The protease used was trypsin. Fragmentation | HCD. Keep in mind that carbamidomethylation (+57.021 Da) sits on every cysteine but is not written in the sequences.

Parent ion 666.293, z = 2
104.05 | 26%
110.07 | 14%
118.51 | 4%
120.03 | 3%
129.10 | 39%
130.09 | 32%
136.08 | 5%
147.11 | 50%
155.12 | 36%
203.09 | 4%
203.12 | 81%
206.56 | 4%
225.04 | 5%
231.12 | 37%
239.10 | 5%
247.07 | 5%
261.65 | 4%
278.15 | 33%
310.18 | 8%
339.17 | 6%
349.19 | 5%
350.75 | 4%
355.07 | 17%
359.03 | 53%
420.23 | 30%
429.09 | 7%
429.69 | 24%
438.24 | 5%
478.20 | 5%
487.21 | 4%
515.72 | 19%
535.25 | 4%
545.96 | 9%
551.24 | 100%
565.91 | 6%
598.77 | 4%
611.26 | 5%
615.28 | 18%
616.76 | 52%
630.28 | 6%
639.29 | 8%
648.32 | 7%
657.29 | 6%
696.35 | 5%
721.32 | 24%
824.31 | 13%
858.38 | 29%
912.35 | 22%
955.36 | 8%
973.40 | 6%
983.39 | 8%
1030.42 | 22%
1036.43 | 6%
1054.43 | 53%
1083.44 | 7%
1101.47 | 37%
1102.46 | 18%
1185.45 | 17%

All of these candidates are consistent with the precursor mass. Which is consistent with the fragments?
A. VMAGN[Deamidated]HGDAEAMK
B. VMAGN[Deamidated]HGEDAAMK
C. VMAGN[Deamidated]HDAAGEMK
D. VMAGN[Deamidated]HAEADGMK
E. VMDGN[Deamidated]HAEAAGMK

B.

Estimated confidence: 99%
Peak assignments:
- 104.05: immonium M
- 110.07: immonium H
- 129.10: y(1)-18
- 130.09: y(1)-17
- 147.11: y(1)
- 203.09: internal MA
- 203.12: a(2)
- 231.12: b(2)
- 278.15: y(2)
- 349.19: y(3)
- 420.23: y(4)
- 429.69: y(8)(2+)
- 478.20: y(9)-18(2+)
- 487.21: y(9)(2+)
- 515.72: y(10)(2+)
- 535.25: y(5)
- 551.24: y(11)(2+)
- 611.26: b(6)
- 616.76: y(12)(2+)
- 657.29: p-18(2+)
- 721.32: y(7)
- 858.38: y(8)
- 912.35: b(9)
- 973.40: y(9)
- 983.39: b(10)
- 1030.42: y(10)
- 1036.43: b(11)-18
- 1054.43: b(11)
- 1083.44: y(11)-18
- 1101.47: y(11)
- 1185.45: b(12)